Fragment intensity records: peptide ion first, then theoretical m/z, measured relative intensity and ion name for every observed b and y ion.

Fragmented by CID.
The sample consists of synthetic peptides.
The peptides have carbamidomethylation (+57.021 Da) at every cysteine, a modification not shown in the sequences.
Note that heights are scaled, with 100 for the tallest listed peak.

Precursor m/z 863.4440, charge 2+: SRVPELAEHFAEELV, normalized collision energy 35
343.209 = 5% b3
510.267 = 6% b9++
560.293 = 1% y5
569.304 = 16% b5
583.801 = 11% b10++
619.320 = 12% b11++
682.388 = 5% b6
683.841 = 28% b12++
707.361 = 3% y6
748.362 = 76% b13++
753.425 = 7% b7
804.904 = 100% b14++
844.420 = 7% y7
882.468 = 14% b8
973.463 = 3% y8
1019.527 = 15% b9
1044.500 = 3% y9
1157.584 = 3% y10
1166.595 = 13% b10
1237.632 = 5% b11
1366.675 = 2% b12
1383.679 = 3% y12

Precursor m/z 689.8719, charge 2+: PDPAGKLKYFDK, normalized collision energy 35
213.087 = 1% b2
262.140 = 1% y2
381.177 = 1% b4
409.208 = 2% y3
438.198 = 1% b5
499.787 = 2% y8++
535.306 = 7% y9++
559.306 = 2% b10++
566.293 = 4% b6
572.271 = 7% y4
583.832 = 100% y10++
616.819 = 11% b11++
641.346 = 9% y11++
679.377 = 3% b7
700.366 = 3% y5
807.472 = 4% b8
813.451 = 8% y6
941.545 = 4% y7
970.536 = 4% b9
998.567 = 5% y8
1069.604 = 2% y9
1117.604 = 2% b10
1166.657 = 7% y10
1232.631 = 4% b11

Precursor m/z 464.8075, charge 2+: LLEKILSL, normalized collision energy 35
219.134 = 20% y2
227.175 = 37% b2
332.218 = 3% y3
356.218 = 5% b3
399.260 = 6% b7++
408.265 = 5% y7++
445.302 = 1% y4
484.313 = 2% b4
573.397 = 10% y5
597.397 = 8% b5
702.440 = 100% y6
710.481 = 27% b6
797.513 = 14% b7
815.524 = 6% y7

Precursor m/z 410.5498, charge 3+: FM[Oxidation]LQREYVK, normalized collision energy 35
147.113 = 3% y1
295.111 = 9% b2
346.681 = 1% b5++
347.698 = 6% y5++
468.269 = 100% y7++
492.734 = 3% b7++
541.787 = 23% y8++
542.268 = 20% b8++
984.461 = 1% b7